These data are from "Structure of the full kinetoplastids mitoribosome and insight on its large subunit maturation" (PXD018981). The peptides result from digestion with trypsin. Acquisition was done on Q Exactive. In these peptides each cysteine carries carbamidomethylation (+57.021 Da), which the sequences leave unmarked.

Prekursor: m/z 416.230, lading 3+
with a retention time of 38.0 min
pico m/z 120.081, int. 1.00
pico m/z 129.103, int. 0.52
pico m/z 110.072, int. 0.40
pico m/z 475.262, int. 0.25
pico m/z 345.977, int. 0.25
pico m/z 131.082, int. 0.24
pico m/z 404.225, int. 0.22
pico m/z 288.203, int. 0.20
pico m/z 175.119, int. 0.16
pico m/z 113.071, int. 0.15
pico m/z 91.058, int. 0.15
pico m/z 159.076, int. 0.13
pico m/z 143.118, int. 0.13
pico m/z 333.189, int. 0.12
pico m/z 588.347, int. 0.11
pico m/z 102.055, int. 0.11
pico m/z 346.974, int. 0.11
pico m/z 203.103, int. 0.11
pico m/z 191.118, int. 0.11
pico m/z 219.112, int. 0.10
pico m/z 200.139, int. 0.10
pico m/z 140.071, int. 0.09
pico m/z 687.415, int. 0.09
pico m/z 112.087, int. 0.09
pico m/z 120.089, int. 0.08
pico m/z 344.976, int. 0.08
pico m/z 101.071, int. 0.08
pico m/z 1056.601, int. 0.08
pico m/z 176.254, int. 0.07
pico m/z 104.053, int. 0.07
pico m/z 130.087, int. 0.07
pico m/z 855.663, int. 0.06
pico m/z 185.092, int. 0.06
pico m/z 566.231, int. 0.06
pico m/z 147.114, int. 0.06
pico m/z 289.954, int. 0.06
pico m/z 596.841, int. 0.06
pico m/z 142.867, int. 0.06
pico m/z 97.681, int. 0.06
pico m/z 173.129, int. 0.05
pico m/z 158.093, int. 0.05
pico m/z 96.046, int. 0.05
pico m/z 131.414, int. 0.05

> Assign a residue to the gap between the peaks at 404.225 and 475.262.
The separation is 71.037, consistent with alanine (A) at residue mass 71.037.

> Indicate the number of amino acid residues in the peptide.
13 residues in total.

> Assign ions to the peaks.
175.119 → y1+ +R
333.189 → y3+ +GT
404.225 → y4+ +A
475.262 → y5+ +A
588.347 → y6+ +L
687.415 → y7+ +V
159.076 → b2+ +GT
158.093 → y1-NH3+
131.082 → a2+
112.087 → imm. R-NH3

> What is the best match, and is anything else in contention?
GTSDAKVLAAGTR
Confidence: firm
Lower-ranked matches: none